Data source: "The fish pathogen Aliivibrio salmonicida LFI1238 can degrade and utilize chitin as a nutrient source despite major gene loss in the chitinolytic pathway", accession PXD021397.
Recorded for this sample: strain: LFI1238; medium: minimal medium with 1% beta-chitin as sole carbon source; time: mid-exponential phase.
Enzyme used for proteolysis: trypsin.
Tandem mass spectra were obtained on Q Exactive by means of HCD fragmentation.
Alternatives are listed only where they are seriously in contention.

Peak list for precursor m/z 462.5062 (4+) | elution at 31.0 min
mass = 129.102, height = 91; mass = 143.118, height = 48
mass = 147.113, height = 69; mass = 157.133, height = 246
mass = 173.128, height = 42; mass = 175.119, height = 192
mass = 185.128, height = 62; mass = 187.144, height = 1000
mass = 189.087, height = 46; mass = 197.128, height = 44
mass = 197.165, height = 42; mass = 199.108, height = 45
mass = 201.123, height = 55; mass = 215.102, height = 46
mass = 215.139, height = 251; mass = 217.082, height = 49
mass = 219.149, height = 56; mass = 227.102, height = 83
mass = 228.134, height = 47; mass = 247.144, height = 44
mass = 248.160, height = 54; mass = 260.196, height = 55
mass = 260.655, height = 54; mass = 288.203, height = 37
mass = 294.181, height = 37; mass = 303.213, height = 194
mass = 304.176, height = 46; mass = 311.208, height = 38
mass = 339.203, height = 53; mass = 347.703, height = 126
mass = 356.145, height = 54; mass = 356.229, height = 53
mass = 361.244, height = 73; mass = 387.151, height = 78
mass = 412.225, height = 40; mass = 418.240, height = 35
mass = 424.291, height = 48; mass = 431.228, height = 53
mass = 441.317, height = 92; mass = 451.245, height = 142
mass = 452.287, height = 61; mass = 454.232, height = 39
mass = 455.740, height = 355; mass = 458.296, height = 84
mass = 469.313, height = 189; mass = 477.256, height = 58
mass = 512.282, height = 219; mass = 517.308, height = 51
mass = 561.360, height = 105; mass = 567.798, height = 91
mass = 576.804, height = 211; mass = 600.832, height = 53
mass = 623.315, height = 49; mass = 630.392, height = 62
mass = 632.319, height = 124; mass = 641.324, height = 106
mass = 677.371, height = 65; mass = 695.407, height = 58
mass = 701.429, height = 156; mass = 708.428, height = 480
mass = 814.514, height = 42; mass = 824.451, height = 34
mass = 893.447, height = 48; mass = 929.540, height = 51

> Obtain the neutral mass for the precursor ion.
Mass (neutral) 1845.996 Da, computed as (m/z − 1.00728) × 4.

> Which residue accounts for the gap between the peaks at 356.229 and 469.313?
The residue matching the gap of 113.084 is leucine or isoleucine (L/I), residue mass 113.084.

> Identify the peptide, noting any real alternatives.
KINLPEEISESIYRR
Confidence in the match: confident, 99%

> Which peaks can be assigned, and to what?
y7(2+) = 455.740, y8(2+) = 512.282, y9(2+) = 576.804, y1 = 175.119, b4 = 469.313, y5(2+) = 347.703, y10-H2O(2+) = 632.319, y10(2+) = 641.324, a4 = 441.317, y9-H2O(2+) = 567.798, b12(2+) = 677.371, b4-NH3 = 452.287, y3-NH3 = 477.256, b6 = 695.407, int PEE = 356.145, b3 = 356.229, b3-NH3 = 339.203, y7-NH3 = 893.447, y6(2+) = 412.225, int NLPE = 454.232, b7 = 824.451
Probably mixed in: ALGDVDIAIVDKR, 3+, precursor 462.26. Ions: b2 = 185.128, y2 = 303.213, y3 = 418.240, y4 = 517.308, y5 = 630.392, y6 = 701.429, y7 = 814.514, y8 = 929.540